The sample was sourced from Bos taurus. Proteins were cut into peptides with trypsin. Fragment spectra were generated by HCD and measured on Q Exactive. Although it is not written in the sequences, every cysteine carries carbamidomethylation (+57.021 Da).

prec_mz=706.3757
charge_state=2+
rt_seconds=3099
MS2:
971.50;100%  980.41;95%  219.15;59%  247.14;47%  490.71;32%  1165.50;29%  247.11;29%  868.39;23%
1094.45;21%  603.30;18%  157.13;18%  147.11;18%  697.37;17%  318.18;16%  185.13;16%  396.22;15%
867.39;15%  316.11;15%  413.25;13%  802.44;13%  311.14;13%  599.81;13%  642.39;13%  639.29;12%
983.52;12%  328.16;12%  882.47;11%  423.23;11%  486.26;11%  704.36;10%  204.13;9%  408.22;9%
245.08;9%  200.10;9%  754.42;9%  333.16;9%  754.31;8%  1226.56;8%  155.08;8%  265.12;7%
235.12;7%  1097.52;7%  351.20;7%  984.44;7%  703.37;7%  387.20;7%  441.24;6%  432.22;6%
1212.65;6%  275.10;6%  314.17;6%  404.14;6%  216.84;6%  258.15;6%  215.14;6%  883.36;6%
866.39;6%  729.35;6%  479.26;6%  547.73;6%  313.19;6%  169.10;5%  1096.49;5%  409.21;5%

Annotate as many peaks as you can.
147.11 is y1, 603.30 is y5, 704.36 is y6, 409.21 is y7^2, 971.50 is y9, 486.26 is y9^2, 1212.65 is y12, 200.10 is b2, 328.16 is b4, 441.24 is b5, 258.15 is y2-H2O, 311.14 is b4-NH3, 423.23 is b5-H2O, 413.25 is a5, 697.37 is precursor-H2O^2, 313.19 is int(AAGI)

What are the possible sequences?
QAAGIPGITPTEEK
P(correct): 0.99
Likely also present: VFANPEDCAGFGK (2+, m/z 706.32): 204.13 is y2, 247.14 is b2, 318.18 is b3, 351.20 is y3, 408.22 is y4, 432.22 is b4, 479.26 is y5, 639.29 is y6, 883.36 is y8, 980.41 is y9, 1094.45 is y10, 1165.50 is y11